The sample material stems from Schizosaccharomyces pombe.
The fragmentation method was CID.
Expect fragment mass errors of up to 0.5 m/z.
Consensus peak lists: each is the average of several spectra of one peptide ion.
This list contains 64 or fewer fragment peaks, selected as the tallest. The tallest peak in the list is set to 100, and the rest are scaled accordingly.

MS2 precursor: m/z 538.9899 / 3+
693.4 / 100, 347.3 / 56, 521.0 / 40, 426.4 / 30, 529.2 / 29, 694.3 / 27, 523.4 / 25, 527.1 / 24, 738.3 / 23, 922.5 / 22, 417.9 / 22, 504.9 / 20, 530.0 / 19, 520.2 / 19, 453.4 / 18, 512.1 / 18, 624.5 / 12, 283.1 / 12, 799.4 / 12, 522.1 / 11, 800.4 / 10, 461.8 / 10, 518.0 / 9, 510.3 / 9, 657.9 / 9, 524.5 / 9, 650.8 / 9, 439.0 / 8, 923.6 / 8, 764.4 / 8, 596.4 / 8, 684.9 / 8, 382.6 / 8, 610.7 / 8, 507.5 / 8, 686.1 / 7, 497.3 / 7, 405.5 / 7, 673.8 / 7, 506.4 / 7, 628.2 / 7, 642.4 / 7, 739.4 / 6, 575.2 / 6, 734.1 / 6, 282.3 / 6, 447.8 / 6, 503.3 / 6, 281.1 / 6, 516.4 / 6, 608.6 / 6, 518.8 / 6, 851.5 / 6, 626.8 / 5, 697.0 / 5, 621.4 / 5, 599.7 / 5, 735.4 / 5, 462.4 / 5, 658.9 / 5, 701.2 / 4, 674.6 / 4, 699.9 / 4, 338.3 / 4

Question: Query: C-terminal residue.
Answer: The residue is arginine (R).

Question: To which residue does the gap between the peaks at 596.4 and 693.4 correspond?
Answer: Here the gap is 97.0, a match for proline (P) with its residue mass of 97.1.

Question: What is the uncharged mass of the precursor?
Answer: From (m/z − 1.00728) × 3 we get 1613.948 Da.

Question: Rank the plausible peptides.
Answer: RLNLLQLAPGGHLGR
Confidence in the match: confident, 99%
Next best: none

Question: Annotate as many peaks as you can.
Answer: 347.3 y7++, 382.6 y8++, 426.4 b7++, 461.8 b8++, 497.3 b4, 503.3 y10++, 510.3 b9++, 596.4 y6, 693.4 y7, 694.3 y7 M+1, 738.3 b6, 739.4 b6 M+1, 764.4 y8, 851.5 b7, 922.5 b8, 923.6 b8 M+1

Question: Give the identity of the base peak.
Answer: m/z 693.4 is assigned as y7, that is, the last 7 residues (PGGHLGR), charge 1+.

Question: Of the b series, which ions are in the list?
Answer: b4, b6, b7, b8 and b9.

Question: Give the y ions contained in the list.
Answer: y6, y7, y8 and y10.